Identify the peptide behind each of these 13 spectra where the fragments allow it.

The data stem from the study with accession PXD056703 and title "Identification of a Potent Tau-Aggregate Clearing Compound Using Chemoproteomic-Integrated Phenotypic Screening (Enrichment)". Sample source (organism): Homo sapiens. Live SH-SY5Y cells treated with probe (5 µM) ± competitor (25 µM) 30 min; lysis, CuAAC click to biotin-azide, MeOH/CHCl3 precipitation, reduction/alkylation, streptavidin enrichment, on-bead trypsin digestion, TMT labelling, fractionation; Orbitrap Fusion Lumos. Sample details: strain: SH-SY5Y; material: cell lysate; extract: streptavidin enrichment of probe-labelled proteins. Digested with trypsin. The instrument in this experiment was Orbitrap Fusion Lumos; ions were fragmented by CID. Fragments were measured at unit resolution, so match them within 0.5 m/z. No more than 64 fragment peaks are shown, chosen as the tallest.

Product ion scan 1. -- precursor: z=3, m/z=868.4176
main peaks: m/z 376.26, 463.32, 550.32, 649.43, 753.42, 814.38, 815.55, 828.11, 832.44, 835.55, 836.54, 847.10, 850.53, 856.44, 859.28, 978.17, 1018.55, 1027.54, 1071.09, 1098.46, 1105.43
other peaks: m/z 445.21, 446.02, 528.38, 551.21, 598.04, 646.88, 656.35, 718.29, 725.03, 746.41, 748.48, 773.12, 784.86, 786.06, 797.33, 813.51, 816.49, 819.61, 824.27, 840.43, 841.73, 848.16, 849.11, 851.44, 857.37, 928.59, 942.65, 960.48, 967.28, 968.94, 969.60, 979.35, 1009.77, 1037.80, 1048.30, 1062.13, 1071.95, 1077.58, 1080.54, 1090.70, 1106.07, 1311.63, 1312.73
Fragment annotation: y1 +K[+229.1629] at 376.26, y2 +S at 463.32, y3 +S at 550.32, y4 +V at 649.43, y5 +V at 748.48, y8 +VDD at 1077.58, y10++ +SQ at 646.88, y12++ +NV at 753.42, b10 at 1098.46, b12 +NV at 1311.63, b12++ at 656.35, b15++ +SQV at 813.51, b17++ +DD at 928.59, b18++ +V at 978.17, b19++ +V at 1027.54, b20++ +S at 1071.09, y7-H2O at 960.48, b18-H2O++ at 968.94, b19-H2O++ at 1018.55, b20-H2O++ at 1062.13, y3 iso1 at 551.21, b12 iso1 at 1312.73
Putative peptide: TAQETSTM[+15.9949]TMNVSQVDDVVSSK[+229.1629]
Conf.: 90%
Could also be: TAQETSTMTM[+15.9949]NVSQVDDVVSSK[+229.1629] - 10%
The fragments leave the site open.
Elemental formula: C102[13C]4H180N27[15N]O43S2 | Intensity explained: 45% | Backbone bonds with an ion: 9 of 21 | Species: Homo sapiens | Order not fixed by the main ion series: T1-M10, N11-V12, S13-Q14

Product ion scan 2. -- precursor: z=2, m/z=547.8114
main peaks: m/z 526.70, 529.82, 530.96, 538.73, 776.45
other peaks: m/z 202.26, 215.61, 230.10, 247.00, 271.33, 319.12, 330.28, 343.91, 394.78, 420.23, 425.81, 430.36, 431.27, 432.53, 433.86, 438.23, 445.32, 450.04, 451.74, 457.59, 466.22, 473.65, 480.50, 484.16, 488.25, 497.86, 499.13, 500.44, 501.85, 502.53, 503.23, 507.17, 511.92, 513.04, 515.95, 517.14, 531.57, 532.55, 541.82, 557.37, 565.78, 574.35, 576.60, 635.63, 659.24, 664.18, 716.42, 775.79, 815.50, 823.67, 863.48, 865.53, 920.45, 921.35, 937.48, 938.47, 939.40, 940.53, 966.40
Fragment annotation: y3 +GSR at 319.12, b2 +K[+229.1629]V at 457.59, b5 +FGD at 776.45, b7 +GS at 920.45, b6-H2O at 815.50, a1 at 330.28, prec-H2O++ at 538.73
Putative peptide: K[+229.1629]VFGDGSR
Conf.: 50%
Could also be: other - 50%

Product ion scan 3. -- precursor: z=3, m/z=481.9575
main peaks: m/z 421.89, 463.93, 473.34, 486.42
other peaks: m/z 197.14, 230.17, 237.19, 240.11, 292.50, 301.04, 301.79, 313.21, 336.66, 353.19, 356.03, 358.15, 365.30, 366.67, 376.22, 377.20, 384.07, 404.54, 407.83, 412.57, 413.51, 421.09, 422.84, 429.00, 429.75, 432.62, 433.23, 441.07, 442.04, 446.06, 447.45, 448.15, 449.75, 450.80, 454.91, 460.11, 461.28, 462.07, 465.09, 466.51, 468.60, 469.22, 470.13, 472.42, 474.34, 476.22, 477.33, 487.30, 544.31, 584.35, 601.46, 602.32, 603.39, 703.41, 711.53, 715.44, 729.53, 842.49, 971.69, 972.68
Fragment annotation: y1 +K[+229.1629] at 376.22, y3 +EP at 602.32, y4 +L at 715.44, b3 +K[+229.1629]DQ at 601.46, b4 +Q at 729.53, b4++ at 365.30, b5 +L at 842.49, b5++ at 421.89, b2++ or y2++ at 237.19, y2 or b2 at 473.34, y6++ or b6++ at 486.42, y1 iso1 at 377.20, y3 iso1 at 603.39
Putative peptide: K[+229.1629]DQQLEPK[+229.1629]
Conf.: 70%
Could also be: [+229.1629]-KDQQLEPK[+229.1629] - 5%; other - 25%
The fragments leave the site open.

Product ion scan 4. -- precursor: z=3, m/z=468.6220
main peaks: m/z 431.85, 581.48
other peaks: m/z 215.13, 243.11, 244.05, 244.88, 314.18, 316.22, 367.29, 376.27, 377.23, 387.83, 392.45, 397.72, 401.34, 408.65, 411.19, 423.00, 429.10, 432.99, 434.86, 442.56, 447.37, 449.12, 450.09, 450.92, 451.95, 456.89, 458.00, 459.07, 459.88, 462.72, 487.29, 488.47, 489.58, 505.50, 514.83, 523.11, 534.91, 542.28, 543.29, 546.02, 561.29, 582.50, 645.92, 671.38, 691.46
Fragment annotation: y1 +K[+229.1629] at 376.27, y2++ +K[+229.1629] at 367.29, y3++ +E at 431.85, y4++ +L at 488.47, y5++ +D at 546.02, y6++ +A at 581.48, y7++ +E at 645.92, b2 +LE at 243.11, b3 +A at 314.18, b4 +D at 429.10, b5 +L at 542.28, b6 +E at 671.38, b7++ +K[+229.1629] at 514.83, b4-H2O at 411.19, a2 or b4++ at 215.13, y1 iso1 at 377.23, b5 iso1 at 543.29
Putative peptide: LEADLEK[+229.1629]K[+229.1629]
Conf.: 99%
Elemental formula: C57[13C]8H112N12[15N]2O19 | Intensity explained: 77% | Backbone bonds with an ion: 7 of 7 | Species: Homo sapiens | Order not fixed by the main ion series: none

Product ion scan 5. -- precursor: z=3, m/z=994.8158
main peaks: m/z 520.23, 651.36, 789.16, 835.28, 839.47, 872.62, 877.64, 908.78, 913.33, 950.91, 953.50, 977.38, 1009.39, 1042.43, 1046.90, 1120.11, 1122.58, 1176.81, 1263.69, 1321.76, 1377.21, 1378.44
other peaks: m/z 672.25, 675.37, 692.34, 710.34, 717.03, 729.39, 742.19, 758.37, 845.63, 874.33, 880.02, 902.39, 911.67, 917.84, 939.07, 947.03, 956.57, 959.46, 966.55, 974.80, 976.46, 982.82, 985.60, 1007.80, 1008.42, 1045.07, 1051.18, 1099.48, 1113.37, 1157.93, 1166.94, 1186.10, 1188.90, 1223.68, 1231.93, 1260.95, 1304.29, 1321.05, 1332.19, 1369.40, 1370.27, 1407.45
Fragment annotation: y3 +GSK[+229.1629] at 520.23, y4 +M at 651.36, y7 +DEN at 1009.39, y8 +L at 1122.58, y12++ at 789.16, y14++ +EE at 917.84, y15++ +A at 953.50, y17++ +VS at 1046.90, y18++ +F at 1120.11, y19++ +L at 1176.81, y21++ +SS at 1263.69, y22++ +D at 1321.05, y23++ +N at 1378.44, b19++ at 1045.07, b22++ +ENM at 1231.93, b24++ +GS at 1304.29, b16++ or b8-NH3 at 874.33
Putative peptide: NLNDSSLFVSAEEFGHLLDENMGSK[+229.1629]
Conf.: 99%
Elemental formula: C126[13C]4H201N32[15N]O45S | Intensity explained: 40% | Backbone bonds with an ion: 15 of 24 | Species: Homo sapiens | Order not fixed by the main ion series: N1-L2, V9-S10, F14-L17, E20-N21, G23-S24

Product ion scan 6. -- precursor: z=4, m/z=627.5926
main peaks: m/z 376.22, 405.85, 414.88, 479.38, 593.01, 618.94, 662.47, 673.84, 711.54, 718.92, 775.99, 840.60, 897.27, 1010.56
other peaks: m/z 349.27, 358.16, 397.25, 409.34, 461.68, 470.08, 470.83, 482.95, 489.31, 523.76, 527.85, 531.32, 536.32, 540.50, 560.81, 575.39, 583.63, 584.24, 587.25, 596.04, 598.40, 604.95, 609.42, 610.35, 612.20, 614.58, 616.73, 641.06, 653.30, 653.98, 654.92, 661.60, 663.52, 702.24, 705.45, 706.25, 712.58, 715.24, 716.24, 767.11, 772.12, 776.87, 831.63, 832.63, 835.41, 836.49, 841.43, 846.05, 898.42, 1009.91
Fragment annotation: y1 +K[+229.1629] at 376.22, y2 +L at 489.31, y4 +DG at 661.60, y5++ +R at 409.34, y6++ +F at 482.95, y7++ +D at 540.50, y8++ +E at 604.95, y9++ +D at 662.47, y10++ +I at 718.92, y11++ +N at 775.99, y12++ +E at 840.60, y12+++ at 560.81, y13++ +I at 897.27, b4 at 587.25, b6++ +QI at 414.88, b7++ +E at 479.38, b8++ +N at 536.32, b9++ +I at 593.01, b13++ at 846.05, b16++ +RDG at 1009.91, b17+++ +L at 711.54, b11++ or b5 at 715.24
Putative peptide: K[+229.1629]AGTQIENIDEDFRDGLK[+229.1629]
Conf.: 95%
Elemental formula: C103[13C]8H181N27[15N]2O36 | Intensity explained: 58% | Backbone bonds with an ion: 13 of 17 | Species: Homo sapiens | Order not fixed by the main ion series: K1-T4, D15-G16

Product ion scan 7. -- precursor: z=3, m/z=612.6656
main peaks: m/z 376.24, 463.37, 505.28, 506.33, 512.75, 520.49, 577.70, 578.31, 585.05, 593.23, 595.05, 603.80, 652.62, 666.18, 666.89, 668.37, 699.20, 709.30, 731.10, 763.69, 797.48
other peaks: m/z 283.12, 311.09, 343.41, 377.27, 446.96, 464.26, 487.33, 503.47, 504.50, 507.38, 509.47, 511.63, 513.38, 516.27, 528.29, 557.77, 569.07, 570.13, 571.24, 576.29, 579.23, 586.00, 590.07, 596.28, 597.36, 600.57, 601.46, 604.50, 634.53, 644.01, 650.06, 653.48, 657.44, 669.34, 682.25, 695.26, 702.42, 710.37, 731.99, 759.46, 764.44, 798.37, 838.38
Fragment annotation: y1 +K[+229.1629] at 376.24, y2 +E at 505.28, y3 +Y at 668.37, y4 +E at 797.48, y5++ +K[+229.1629] at 578.31, y6++ +I at 634.53, y7++ +E at 699.20, y8++ +E at 763.69, b2 +FY at 311.09, b5 +EEI at 682.25, b6++ +K[+229.1629] at 520.49, b7++ +E at 585.05, b8++ +Y at 666.18, b9++ +E at 731.10, y2-H2O at 487.33, a2 at 283.12, b4 or y5-H2O++ at 569.07, y1 iso1 at 377.27, y3 iso1 at 669.34
Putative peptide: FYEEIK[+229.1629]EYEK[+229.1629]
Conf.: 99%
Elemental formula: C81[13C]8H132N14[15N]2O25 | Intensity explained: 46% | Backbone bonds with an ion: 8 of 9 | Species: Homo sapiens | Order not fixed by the main ion series: F1-Y2

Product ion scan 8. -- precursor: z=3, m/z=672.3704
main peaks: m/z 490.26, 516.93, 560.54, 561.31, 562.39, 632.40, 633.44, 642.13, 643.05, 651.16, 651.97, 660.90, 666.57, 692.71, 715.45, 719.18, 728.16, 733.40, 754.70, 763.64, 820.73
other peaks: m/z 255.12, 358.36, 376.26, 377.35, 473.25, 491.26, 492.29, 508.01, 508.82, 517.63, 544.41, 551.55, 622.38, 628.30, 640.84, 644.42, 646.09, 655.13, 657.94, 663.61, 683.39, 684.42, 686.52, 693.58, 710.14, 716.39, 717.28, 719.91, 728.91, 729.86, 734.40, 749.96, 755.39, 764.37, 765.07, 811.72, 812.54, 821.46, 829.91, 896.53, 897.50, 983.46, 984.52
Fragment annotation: y1 +K[+229.1629] at 376.26, y2 +N at 490.26, y3 +A at 561.31, y4 +A at 632.40, y5 +T at 733.40, y6 +Y at 896.53, y7 +S at 983.46, y10++ +PGY at 651.16, y11++ +A at 686.52, y14++ +TGQ at 829.91, b4 at 644.42, b5 +A at 715.45, b6 +P at 812.54, b8++ +GY at 516.93, b9++ +S at 560.54, b10++ +Y at 642.13, b11++ +T at 692.71, b12++ +A at 728.16, b13++ +A at 763.64, b14++ +N at 820.73, y2-NH3 at 473.25, b11-H2O++ at 683.39, prec-H2O+++ at 666.57, y1 iso1 at 377.35, y2 iso1 at 491.26, y3 iso1 at 562.39, y5 iso1 at 734.40, y6 iso1 at 897.50, y7 iso1 at 984.52
Putative peptide: K[+229.1629]TGQAPGYSYTAANK[+229.1629]
Conf.: 85%
Could also be: [+229.1629]-KTGQAPGYSYTAANK[+229.1629] - 10%
The fragments leave the site open.
Elemental formula: C84[13C]8H145N21[15N]2O27 | Intensity explained: 66% | Backbone bonds with an ion: 11 of 14 | Species: Homo sapiens | Order not fixed by the main ion series: T2-Q4, G7-Y8

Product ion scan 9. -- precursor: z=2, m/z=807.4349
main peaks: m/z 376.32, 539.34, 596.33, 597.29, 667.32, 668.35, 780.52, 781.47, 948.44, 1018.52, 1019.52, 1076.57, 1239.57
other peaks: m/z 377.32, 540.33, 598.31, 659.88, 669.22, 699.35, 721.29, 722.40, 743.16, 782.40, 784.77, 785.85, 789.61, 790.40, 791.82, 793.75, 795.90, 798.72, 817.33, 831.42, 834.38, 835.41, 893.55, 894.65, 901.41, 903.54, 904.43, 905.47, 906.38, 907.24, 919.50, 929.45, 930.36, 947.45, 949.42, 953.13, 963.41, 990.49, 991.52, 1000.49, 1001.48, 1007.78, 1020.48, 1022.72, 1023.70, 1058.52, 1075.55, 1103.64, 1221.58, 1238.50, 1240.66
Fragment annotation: y1 +K[+229.1629] at 376.32, y2 +Y at 539.34, y3 +G at 596.33, y4 +A at 667.32, y5 +L at 780.52, y6 +I at 893.55, y7 +E at 1022.72, b6 at 721.29, b7 +I at 834.38, b8 +L at 947.45, b9 +A at 1018.52, b10 +G at 1075.55, b11 +Y at 1238.50, b8-H2O at 929.45, b9-H2O at 1000.49, a8 at 919.50, a9 at 990.49, prec-H2O++ at 798.72, y1 iso1 at 377.32
Putative peptide: IFDSEEILAGYK[+229.1629]
Conf.: 99%
Elemental formula: C72[13C]4H117N14[15N]O23 | Intensity explained: 43% | Backbone bonds with an ion: 7 of 11 | Species: Homo sapiens | Order not fixed by the main ion series: I1-E5

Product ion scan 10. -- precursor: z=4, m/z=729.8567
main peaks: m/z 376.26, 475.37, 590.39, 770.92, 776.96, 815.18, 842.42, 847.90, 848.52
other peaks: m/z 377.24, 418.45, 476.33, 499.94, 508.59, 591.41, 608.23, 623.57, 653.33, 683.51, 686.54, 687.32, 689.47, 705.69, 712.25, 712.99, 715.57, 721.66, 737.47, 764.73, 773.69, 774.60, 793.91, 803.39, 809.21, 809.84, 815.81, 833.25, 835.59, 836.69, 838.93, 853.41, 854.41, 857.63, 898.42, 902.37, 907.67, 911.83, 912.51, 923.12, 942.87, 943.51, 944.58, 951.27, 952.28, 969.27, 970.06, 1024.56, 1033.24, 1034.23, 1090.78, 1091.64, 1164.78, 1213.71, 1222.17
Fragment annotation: y1 +K[+229.1629] at 376.26, y2 +V at 475.37, y3 +D at 590.39, y4 +F at 737.47, y12++ at 951.27, b7 at 653.33, b9 +SI at 853.41, b13++ at 773.69, b15++ +FE at 911.83, b17+++ +DE at 689.47, b20+++ +NFD at 815.18, b21+++ +V at 847.90, b17-H2O++ at 1024.56, y1 iso1 at 377.24, y2 iso1 at 476.33, y3 iso1 at 591.41
Putative peptide: HDGTGGQSIYGDK[+229.1629]FEDENFDVK[+229.1629]
Conf.: 99%
Elemental formula: C122[13C]8H192N30[15N]2O44 | Intensity explained: 36% | Backbone bonds with an ion: 10 of 21 | Species: Homo sapiens | Order not fixed by the main ion series: H1-Q7, S8-I9, G11-K13, F14-E15, D16-E17

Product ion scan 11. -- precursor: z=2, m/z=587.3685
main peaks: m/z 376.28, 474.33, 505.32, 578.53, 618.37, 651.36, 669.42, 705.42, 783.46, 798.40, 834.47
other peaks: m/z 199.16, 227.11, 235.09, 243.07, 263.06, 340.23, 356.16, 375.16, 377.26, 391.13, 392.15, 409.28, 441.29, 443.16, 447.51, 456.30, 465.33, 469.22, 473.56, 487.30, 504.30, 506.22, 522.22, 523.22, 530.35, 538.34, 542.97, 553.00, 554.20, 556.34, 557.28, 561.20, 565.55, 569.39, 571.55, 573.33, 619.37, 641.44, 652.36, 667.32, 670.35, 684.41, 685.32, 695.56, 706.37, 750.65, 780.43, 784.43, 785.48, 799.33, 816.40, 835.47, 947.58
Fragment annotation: y1 +K[+229.1629] at 376.28, y2 +E at 505.32, y3 +L at 618.37, y4 +S at 705.42, y5 +E at 834.47, y6 +I at 947.58, y6++ at 474.33, b2 +LL at 227.11, b3 +I at 340.23, b4 +E at 469.22, b5 +S at 556.34, b6 +L at 669.42, b7 +E at 798.40, y2-H2O at 487.30, y5-H2O at 816.40, b5-H2O at 538.34, b6-H2O at 651.36, b7-H2O at 780.43, a2 at 199.16, a4 at 441.29, a6 at 641.44, prec-H2O++ at 578.53, y1 iso1 at 377.26, y2 iso1 at 506.22, b5 iso1 at 557.28, y3 iso1 at 619.37, b6-H2O iso1 at 652.36, b6 iso1 at 670.35, y4 iso1 at 706.37, b7 iso1 at 799.33, y5 iso1 at 835.47
Putative peptide: LLIESLEK[+229.1629]
Conf.: 99%
Elemental formula: C51[13C]4H97N10[15N]O16 | Intensity explained: 73% | Backbone bonds with an ion: 6 of 7 | Species: Homo sapiens | Order not fixed by the main ion series: none

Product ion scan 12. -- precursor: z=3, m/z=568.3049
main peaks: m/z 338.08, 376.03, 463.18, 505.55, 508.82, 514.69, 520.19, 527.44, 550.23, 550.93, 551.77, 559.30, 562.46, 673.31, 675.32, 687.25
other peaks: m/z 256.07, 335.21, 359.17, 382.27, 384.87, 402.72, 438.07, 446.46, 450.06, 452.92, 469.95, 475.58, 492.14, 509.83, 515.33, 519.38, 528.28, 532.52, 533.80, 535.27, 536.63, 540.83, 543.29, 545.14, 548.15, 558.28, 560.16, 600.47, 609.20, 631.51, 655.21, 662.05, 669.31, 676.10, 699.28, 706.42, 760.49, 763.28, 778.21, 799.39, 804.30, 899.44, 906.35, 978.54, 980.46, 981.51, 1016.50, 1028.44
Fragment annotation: y1 +K[+229.1629] at 376.03, y2 +S at 463.18, y4 +PD at 675.32, y4++ at 338.08, y5 +E at 804.30, y5++ at 402.72, y7 +PD at 1016.50, y7++ at 508.82, y10++ +GGS at 609.20, y11++ +Q at 673.31, b3 +K[+229.1629]QG at 543.29, b5 +GS at 687.25, b7 +PD at 899.44, b7++ at 450.06, b8 +E at 1028.44, b8++ at 514.69, y1-NH3 at 359.17, b5-H2O at 669.31, b11-H2O++ at 655.21, prec-H2O+++ at 562.46
Putative peptide: K[+229.1629]QGGSPDEPDSK[+229.1629]
Conf.: 90%
Could also be: [+229.1629]-KQGGSPDEPDSK[+229.1629] - 5%
The fragments leave the site open.
Elemental formula: C66[13C]8H121N17[15N]2O26 | Intensity explained: 47% | Backbone bonds with an ion: 8 of 11 | Species: Homo sapiens | Order not fixed by the main ion series: G4-S5, P6-D7, P9-D10

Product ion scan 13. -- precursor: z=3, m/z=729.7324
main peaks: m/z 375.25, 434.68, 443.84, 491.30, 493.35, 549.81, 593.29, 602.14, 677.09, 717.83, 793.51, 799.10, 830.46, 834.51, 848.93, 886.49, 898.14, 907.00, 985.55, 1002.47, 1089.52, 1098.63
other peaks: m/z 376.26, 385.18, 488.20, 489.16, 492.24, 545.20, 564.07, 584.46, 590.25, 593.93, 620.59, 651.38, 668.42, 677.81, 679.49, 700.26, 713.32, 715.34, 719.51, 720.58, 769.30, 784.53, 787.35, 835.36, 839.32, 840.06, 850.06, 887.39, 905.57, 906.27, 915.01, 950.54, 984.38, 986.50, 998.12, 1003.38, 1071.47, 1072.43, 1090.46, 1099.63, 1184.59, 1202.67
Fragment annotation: y3 +SLR at 375.25, y4 +L at 488.20, y6 +IN at 715.34, y7 +D at 830.46, y9 +N[+0.9840]G at 1002.47, y10 +S at 1089.52, y10++ at 545.20, y11 +I at 1202.67, y11++ at 602.14, b5 at 700.26, b6 +S at 787.35, b7 +V at 886.49, b8 +V at 985.55, b9 +I at 1098.63, b9++ at 549.81, b10++ +S at 593.29, b12++ +N[+0.9840]G at 679.49, b14++ +DI at 793.51, b16++ +NL at 907.00, b17++ +S at 950.54, y11-H2O at 1184.59, b14-H2O++ at 784.53, b16-H2O++ at 898.14, b18-H2O++ at 998.12, b7 iso1 at 887.39, b8 iso1 at 986.50, y9 iso1 at 1003.38, y10 iso1 at 1090.46, b9 iso1 at 1099.63
Putative peptide: [+229.1629]-GVAENSVVISN[+0.9840]GDINLSLR
Conf.: 98%
Elemental formula: C90[13C]4H160N25[15N]O33 | Intensity explained: 59% | Backbone bonds with an ion: 12 of 18 | Species: Homo sapiens | Order not fixed by the main ion series: G1-N5, N11-G12, L18-R19